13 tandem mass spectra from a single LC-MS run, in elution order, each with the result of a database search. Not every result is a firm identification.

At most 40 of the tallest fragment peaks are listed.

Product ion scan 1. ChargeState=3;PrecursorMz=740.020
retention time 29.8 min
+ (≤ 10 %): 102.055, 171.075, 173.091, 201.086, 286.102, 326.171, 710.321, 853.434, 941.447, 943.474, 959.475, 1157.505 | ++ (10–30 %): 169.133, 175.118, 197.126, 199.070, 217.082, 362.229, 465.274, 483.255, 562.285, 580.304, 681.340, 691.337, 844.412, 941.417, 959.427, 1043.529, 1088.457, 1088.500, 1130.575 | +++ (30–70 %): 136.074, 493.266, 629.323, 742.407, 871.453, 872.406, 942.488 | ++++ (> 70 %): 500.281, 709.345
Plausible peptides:
#1 [iTRAQ8plex]-GMSEYSESTAEIEPVER 0.99
Fragment assignments: 102.06 = imm E, 136.07 = imm Y, 169.13 = PV-CO internal, 173.09 = TA internal, 175.12 = y1, 197.13 = PV internal, 199.07 = SE-H2O internal, 201.09 = AE internal, 217.08 = SE internal, 326.17 = EPV internal, 362.23 = b1, 465.27 = a2, 483.26 = y4-NH3, 493.27 = b2, 500.28 = y4, 562.29 = b3-H2O, 580.30 = b3, 629.32 = y5, 691.34 = b4-H2O, 709.35 = b4, 742.41 = y6, 844.41 = a5, 853.43 = y7-H2O, 871.45 = y7, 872.41 = b5, 941.45 = b6-H2O, 942.49 = y8, 959.43 = b6, 1043.53 = y9, 1088.50 = b7, 1130.58 = y10, 1157.51 = b8-H2O

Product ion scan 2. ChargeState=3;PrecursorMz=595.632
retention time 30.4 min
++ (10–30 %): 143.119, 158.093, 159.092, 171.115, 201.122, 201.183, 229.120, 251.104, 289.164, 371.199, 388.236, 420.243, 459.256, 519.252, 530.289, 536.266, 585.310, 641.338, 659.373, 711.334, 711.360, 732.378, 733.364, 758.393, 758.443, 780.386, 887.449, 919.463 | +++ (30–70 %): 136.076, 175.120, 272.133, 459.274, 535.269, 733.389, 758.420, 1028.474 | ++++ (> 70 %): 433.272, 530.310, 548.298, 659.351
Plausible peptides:
#1 [iTRAQ8plex]-QNYSTEVEAAVNR 0.99
Fragment assignments: 136.08 = imm Y, 143.12 = AV-CO internal, 158.09 = y1-NH3, 171.12 = AV internal, 175.12 = y1, 229.12 = EV internal, 251.10 = YS internal, 272.13 = y2-NH3, 289.16 = y2, 371.20 = y3-NH3, 388.24 = y3, 433.27 = b1, 459.27 = y4, 530.29 = b2-NH3, 530.31 = y5, 641.34 = y6-H2O, 659.35 = y6, 758.42 = y7, 780.39 = b4-NH3, 887.45 = y8

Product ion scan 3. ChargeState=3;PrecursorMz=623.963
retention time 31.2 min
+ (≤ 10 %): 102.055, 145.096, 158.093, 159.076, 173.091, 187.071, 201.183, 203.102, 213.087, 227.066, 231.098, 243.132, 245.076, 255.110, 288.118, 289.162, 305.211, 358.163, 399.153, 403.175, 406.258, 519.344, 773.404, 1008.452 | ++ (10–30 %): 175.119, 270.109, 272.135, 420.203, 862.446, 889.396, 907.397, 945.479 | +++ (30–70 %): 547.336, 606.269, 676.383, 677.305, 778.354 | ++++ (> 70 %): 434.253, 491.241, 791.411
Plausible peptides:
#1 [iTRAQ8plex]-ELEDATETADAMNR 0.99
Fragment assignments: 102.06 = imm E, 145.10 = AT-CO internal, 158.09 = y1-NH3, 159.08 = DA-CO internal, 173.09 = AT internal, 175.12 = y1, 187.07 = DA internal, 203.10 = TE-CO internal, 213.09 = TE-H2O internal, 227.07 = ED-H2O internal, 231.10 = TE internal, 243.13 = LE internal, 245.08 = ED internal, 270.11 = DAT-H2O internal, 272.14 = y2-NH3, 288.12 = DAT internal, 289.16 = y2, 305.21 = tag ion, 358.16 = LED internal, 403.18 = y3-NH3, 406.26 = a1, 420.20 = y3, 434.25 = b1, 491.24 = y4, 519.34 = a2, 547.34 = b2, 606.27 = y5, 676.38 = b3, 677.31 = y6, 773.40 = b4-H2O, 778.35 = y7, 791.41 = b4, 862.45 = b5, 907.40 = y8, 945.48 = b6-H2O, 1008.45 = y9

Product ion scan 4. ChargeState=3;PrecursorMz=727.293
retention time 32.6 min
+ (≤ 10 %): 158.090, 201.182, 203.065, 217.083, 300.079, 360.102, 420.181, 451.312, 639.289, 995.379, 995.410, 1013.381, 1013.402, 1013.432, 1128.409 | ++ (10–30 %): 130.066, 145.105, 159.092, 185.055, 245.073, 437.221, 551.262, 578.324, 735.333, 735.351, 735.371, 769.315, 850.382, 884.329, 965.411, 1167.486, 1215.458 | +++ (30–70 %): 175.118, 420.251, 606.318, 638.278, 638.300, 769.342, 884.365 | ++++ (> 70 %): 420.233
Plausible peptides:
#1 [iTRAQ8plex]-DWEDDSDEDMSNFDR 0.99
Fragment assignments: 158.09 = y1-NH3, 159.09 = imm W, 175.12 = y1, 185.06 = DS-H2O internal, 203.07 = DS internal, 360.10 = EDD internal, 420.18 = y3-NH3, 420.23 = b1, 437.22 = y3, 551.26 = y4, 578.32 = a2, 606.32 = b2, 638.30 = y5, 735.37 = b3, 769.34 = y6, 850.38 = b4, 884.37 = y7, 965.41 = b5, 995.38 = y8-H2O, 1013.40 = y8, 1128.41 = y9, 1167.49 = b7, 1215.46 = y10

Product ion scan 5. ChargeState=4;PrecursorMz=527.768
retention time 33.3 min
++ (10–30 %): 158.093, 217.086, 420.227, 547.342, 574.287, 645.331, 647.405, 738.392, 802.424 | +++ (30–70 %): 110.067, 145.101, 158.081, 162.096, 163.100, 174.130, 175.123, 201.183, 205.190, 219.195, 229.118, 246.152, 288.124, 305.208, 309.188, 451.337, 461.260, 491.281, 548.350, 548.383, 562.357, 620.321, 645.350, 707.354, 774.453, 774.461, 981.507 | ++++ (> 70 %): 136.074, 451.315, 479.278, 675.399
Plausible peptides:
#1 [iTRAQ8plex]-ADEVTLSEAGSVAGAAEAR 0.90
Fragment assignments: 158.09 = y1-NH3, 246.15 = y2, 491.28 = b2, 574.29 = y6, 620.32 = b3, 645.33 = y7, 802.42 = b5-H2O

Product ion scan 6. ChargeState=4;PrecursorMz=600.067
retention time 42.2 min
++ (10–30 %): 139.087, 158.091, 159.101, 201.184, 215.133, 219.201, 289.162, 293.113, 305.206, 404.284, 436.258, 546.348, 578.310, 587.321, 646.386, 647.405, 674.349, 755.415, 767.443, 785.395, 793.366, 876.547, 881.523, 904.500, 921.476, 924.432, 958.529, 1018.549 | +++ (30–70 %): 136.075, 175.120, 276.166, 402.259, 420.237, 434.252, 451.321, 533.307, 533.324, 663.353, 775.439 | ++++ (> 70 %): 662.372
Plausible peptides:
#1 [iTRAQ8plex]-DLLVTGAYEITDQSGGAGGLR 0.90
Fragment assignments: 136.08 = imm Y, 158.09 = y1-NH3, 175.12 = y1, 420.24 = b1, 533.32 = b2, 587.32 = y7, 674.35 = y8, 785.40 = y9-NH3

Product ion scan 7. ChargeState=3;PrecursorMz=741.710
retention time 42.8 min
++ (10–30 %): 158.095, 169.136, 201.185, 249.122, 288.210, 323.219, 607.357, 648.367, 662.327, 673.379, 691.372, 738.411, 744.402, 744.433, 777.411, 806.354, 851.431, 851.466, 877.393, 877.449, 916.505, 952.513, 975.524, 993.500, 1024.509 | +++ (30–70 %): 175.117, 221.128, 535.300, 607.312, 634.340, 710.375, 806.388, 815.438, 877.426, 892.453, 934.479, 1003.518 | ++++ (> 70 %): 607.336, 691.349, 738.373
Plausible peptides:
#1 [iTRAQ8plex]-SSQMITFTFANGGVATMR 0.90
Fragment assignments: 158.10 = y1-NH3, 175.12 = y1, 607.34 = b3, 634.34 = y6, 691.35 = y7, 738.37 = b4, 851.47 = b5, 934.48 = b6-H2O, 952.51 = b6

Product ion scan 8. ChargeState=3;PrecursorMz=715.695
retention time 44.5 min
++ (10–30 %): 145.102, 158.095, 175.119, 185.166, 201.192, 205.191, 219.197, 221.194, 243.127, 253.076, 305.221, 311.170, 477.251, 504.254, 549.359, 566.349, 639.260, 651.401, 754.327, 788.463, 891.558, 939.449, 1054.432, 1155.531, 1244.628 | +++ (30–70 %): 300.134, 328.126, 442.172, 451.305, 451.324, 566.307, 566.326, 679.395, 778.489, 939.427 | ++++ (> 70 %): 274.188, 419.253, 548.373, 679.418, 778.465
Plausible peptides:
#1 [iTRAQ8plex]-NFLVIVTDGQSYDDVR 0.90
Fragment assignments: 158.10 = y1-NH3, 175.12 = y1, 274.19 = y2, 419.25 = b1, 566.33 = b2, 651.40 = a3, 679.42 = b3, 754.33 = y6, 778.47 = b4, 891.56 = b5, 939.43 = y8, 1054.43 = y9

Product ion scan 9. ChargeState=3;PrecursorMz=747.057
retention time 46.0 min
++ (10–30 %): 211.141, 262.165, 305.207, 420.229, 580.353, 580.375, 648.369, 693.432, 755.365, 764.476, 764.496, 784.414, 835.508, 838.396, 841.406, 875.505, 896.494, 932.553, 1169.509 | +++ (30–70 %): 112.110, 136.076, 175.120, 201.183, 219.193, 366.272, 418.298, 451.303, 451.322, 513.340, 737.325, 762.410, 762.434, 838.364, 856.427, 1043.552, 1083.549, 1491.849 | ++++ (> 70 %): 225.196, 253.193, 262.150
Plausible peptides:
#1 [iTRAQ8plex]-GTEYTIGGLTTGAEYVFR 0.90
Fragment assignments: 136.08 = imm Y, 175.12 = y1, 784.41 = y6, 841.41 = y7, 856.43 = b5, 1083.55 = b8

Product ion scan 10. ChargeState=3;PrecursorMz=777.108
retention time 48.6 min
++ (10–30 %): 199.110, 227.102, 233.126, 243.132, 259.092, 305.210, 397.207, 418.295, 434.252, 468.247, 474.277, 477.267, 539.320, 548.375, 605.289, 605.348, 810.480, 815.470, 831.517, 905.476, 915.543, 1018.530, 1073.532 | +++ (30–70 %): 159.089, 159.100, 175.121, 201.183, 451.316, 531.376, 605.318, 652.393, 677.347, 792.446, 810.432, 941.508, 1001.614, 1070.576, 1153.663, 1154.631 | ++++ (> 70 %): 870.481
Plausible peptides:
#1 [iTRAQ8plex]-LIIGQNGILSTPAVSC[Carbamidomethyl]IIR 0.50
Fragment assignments: 175.12 = y1, 418.30 = b1, 531.38 = b2

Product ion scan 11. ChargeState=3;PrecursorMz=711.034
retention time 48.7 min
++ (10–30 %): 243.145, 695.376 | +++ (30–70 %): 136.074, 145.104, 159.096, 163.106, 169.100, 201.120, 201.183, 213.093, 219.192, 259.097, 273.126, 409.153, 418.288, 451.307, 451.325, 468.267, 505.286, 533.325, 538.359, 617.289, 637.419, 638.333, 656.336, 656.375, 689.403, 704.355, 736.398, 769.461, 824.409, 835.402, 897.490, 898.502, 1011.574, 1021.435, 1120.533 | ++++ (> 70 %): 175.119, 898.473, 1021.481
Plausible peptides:
#1 [iTRAQ8plex]-YTSIELVGEMSEVVDR 0.90
Fragment assignments: 136.07 = imm Y, 175.12 = y1, 468.27 = b1, 638.33 = b3-H2O, 704.36 = y6, 835.40 = y7, 898.47 = b5, 1011.57 = b6, 1021.48 = y9, 1120.53 = y10

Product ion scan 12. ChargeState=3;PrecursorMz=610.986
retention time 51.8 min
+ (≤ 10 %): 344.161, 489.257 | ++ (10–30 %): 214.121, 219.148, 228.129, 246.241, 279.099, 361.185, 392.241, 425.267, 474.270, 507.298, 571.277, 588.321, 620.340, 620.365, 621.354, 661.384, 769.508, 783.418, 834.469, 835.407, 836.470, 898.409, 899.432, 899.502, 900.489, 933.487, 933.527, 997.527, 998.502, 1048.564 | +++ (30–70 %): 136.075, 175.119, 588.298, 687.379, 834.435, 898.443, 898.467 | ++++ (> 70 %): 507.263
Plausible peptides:
#1 [iTRAQ8plex]-SDLYDVFVNLADR 0.99
Fragment assignments: 136.08 = imm Y, 175.12 = y1, 279.10 = YD internal, 344.16 = y3-NH3, 361.19 = y3, 392.24 = b1, 474.27 = y4, 489.26 = b2-H2O, 507.26 = b2, 571.28 = y5-NH3, 588.32 = y5, 620.37 = b3, 687.38 = y6, 783.42 = b4, 834.44 = y7, 898.44 = b5, 933.53 = y8, 997.53 = b6

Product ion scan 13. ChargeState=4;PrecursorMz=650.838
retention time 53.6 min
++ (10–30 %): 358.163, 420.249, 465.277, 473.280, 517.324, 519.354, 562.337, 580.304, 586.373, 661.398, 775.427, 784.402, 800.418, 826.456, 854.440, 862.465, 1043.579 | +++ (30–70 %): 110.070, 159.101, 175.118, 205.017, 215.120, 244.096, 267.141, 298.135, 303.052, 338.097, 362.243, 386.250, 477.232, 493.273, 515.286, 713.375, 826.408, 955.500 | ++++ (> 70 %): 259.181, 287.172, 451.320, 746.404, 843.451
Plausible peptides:
#1 [iTRAQ8plex]-GMYGIENEVFLSLPC[Carbamidomethyl]ILNAR 0.90
Fragment assignments: 175.12 = y1, 362.24 = b1, 465.28 = a2, 473.28 = y4, 493.27 = b2, 586.37 = y5, 713.38 = b4, 746.40 = y6, 826.41 = y7-NH3, 826.46 = b5, 843.45 = y7, 955.50 = b6, 1043.58 = y9

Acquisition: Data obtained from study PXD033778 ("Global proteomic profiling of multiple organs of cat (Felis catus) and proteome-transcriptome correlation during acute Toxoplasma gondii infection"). The specimen is from Felis catus. Sample conditions: time: 7 days post-infection. Protein digestion was performed with trypsin. The data come from TripleTOF 5600.